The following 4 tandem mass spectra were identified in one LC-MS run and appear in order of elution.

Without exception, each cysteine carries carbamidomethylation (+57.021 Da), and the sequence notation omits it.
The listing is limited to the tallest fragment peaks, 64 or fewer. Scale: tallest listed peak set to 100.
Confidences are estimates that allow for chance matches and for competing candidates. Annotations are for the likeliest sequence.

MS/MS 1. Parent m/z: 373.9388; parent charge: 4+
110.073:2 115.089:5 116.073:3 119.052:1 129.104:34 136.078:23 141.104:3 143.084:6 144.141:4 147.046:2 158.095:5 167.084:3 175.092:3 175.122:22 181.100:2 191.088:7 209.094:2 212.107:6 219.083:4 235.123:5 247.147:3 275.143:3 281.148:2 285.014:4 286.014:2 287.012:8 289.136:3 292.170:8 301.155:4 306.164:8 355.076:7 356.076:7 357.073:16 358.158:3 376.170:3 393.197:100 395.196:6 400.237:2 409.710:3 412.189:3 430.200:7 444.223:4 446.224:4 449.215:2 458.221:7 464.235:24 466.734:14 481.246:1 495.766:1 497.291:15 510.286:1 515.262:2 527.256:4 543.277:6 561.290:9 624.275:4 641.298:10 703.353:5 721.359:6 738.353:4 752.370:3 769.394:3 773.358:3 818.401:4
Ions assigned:
m/z 175.122: y1 +R
m/z 306.164: y2 +M
m/z 393.197: y3 +S
m/z 464.235: y4 +A
m/z 561.290: y5 +P
m/z 281.148: y5(2+)
m/z 292.170: b2 +YK
m/z 721.359: b6
m/z 409.710: b7(2+) +P
m/z 466.734: b8(2+) +N
m/z 515.262: b9(2+) +P
m/z 158.095: y1-NH3
m/z 289.136: y2-NH3
m/z 376.170: y3-NH3
m/z 446.224: y4-H2O
m/z 543.277: y5-H2O
m/z 275.143: b2-NH3
m/z 703.353: b6-H2O
m/z 458.221: b8-NH3(2+)
m/z 191.088: internal SM-CO
m/z 212.107: internal PN
m/z 219.083: internal SM
m/z 301.155: internal KGD
m/z 430.200: internal GDKE
m/z 136.078: Imm-Y
Proposed peptide: YKGDKEPNPASMR
Probability correct: 98%
Molecular formula: C63H101N19O21S; Share of listed intensity explained: 59%; Protein: Ral GTPase-activating protein subunit beta (RALGAPB, Q86X10); Stretches of unproven order: Y1-K2, G3-E6

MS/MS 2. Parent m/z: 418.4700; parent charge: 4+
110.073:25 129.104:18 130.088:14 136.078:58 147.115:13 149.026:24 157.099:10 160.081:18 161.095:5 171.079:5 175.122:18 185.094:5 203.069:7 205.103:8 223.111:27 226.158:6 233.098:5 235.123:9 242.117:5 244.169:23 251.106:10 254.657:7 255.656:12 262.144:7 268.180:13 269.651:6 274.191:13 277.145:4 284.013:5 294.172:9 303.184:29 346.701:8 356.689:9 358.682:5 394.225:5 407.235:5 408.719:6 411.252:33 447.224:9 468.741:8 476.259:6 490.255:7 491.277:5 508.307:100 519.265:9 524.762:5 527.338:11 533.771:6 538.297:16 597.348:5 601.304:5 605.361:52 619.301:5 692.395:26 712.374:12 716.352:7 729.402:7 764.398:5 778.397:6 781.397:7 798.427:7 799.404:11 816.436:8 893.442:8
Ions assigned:
m/z 175.122: y1 +R
m/z 274.191: y2 +V
m/z 411.252: y3 +H
m/z 508.307: y4 +P
m/z 254.657: y4(2+)
m/z 605.361: y5 +P
m/z 303.184: y5(2+)
m/z 692.395: y6 +S
m/z 346.701: y6(2+)
m/z 527.338: b4
m/z 729.402: b6 +SD
m/z 816.436: b7 +S
m/z 408.719: b7(2+)
m/z 490.255: b8(2+) +Y
m/z 533.771: b9(2+) +S
m/z 394.225: y3-NH3
m/z 491.277: y4-NH3
m/z 268.180: b2-NH3
m/z 255.656: b4-NH3(2+)
m/z 597.348: b5-NH3
m/z 712.374: b6-NH3
m/z 356.689: b6-NH3(2+)
m/z 798.427: b7-H2O
m/z 799.404: b7-NH3
m/z 524.762: b9-H2O(2+)
m/z 157.099: internal SP-CO
m/z 185.094: internal SP
m/z 203.069: internal SD
m/z 223.111: internal SY-CO
m/z 235.123: internal PH
m/z 251.106: internal SY
m/z 110.073: Imm-H
m/z 136.078: Imm-Y
Proposed peptide: KRLESDSYSPPHVR
Probability correct: 90%
Molecular formula: C72H115N23O23; Share of listed intensity explained: 67%; Protein: Ral GTPase-activating protein subunit beta (RALGAPB, Q86X10); Stretches of unproven order: K1-E4, S5-D6
Probable co-eluting peptide: HRPFPEEVDK/3 at m/z 418.55, with y1 147.115, y2 262.144, b2 294.172, b4 538.297, y5 619.301, y6 716.352, b6 764.398, b7 893.442

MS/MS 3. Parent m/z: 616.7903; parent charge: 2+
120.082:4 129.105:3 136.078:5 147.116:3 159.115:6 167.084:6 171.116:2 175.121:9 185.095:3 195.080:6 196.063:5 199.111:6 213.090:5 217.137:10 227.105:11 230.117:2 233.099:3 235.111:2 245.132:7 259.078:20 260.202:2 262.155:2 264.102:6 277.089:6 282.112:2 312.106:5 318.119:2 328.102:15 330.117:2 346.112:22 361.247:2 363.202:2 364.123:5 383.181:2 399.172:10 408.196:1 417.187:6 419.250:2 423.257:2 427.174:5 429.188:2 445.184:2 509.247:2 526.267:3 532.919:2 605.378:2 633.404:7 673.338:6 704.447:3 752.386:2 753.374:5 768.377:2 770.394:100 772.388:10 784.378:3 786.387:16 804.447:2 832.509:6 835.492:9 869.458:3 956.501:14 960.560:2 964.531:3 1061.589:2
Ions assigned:
m/z 175.121: y1 +R
m/z 262.155: y2 +S
m/z 363.202: y3 +T
m/z 526.267: y4 +Y
m/z 673.338: y5 +F
m/z 770.394: y6 +P
m/z 869.458: y7 +V
m/z 956.501: y8 +S
m/z 277.089: b2 +EM[Oxidation]
m/z 364.123: b3 +S
m/z 245.132: y2-NH3
m/z 509.247: y4-NH3
m/z 752.386: y6-H2O
m/z 753.374: y6-NH3
m/z 213.090: b2-CH4SO
m/z 259.078: b2-H2O
m/z 346.112: b3-H2O
m/z 445.184: b4-H2O
m/z 408.196: internal PFY
m/z 120.082: Imm-F
m/z 136.078: Imm-Y
Proposed peptide: EM[Oxidation]SVPFYTSR
Probability correct: 99%
Molecular formula: C54H81N13O18S; Share of listed intensity explained: 54%; Protein: Glucose-fructose oxidoreductase domain-containing protein 1 (GFOD1, Q9NXC2); Stretches of unproven order: E1-M2

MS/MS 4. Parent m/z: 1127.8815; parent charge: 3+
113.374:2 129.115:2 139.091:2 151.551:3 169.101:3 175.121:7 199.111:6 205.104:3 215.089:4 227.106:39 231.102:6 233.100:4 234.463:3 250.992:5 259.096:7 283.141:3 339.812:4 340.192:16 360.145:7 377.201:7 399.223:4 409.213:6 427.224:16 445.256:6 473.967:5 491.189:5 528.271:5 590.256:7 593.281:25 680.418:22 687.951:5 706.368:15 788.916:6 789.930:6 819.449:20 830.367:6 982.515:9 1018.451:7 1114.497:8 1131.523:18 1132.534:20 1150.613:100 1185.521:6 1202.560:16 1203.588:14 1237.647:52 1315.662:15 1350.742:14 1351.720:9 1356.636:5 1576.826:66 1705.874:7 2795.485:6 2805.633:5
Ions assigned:
m/z 175.121: y1 +R
m/z 377.201: y3 +AM
m/z 593.281: y5 +SE
m/z 706.368: y6 +I
m/z 819.449: y7 +L
m/z 982.515: y8 +Y
m/z 1150.613: y10 +PA
m/z 1237.647: y11 +S
m/z 1350.742: y12 +L
m/z 1576.826: y14 +PE
m/z 788.916: y14(2+)
m/z 1705.874: y15 +E
m/z 590.256: b6
m/z 1131.523: b10
m/z 1202.560: b11 +A
m/z 1315.662: b12 +I
m/z 1114.497: b10-NH3
m/z 1185.521: b11-NH3
m/z 169.101: internal PA
m/z 199.111: internal EP-CO
m/z 205.104: internal MT-CO
m/z 215.089: internal MT-H2O
m/z 227.106: internal EP
m/z 231.102: internal TE
m/z 233.100: internal MT
m/z 259.096: internal EE
m/z 340.192: internal PEL
m/z 360.145: internal TEE
m/z 427.224: internal PELS
m/z 491.189: internal MTEE
m/z 129.115: Imm-R
m/z 1132.534: b10 M+1
Proposed peptide: SSQTGEWQNIAIMTEEPELSPAYLISEAMR
Probability correct: 90%
Molecular formula: C146H229N37O51S2; Share of listed intensity explained: 80%; Protein: Glucose-fructose oxidoreductase domain-containing protein 1 (GFOD1, Q9NXC2); Stretches of unproven order: S1-E6, W7-I10, M13-E15, P17-E18, P21-A22, S26-E27, A28-M29

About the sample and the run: The sample under study is from Homo sapiens. Protease used: trypsin. Fragmentation = HCD.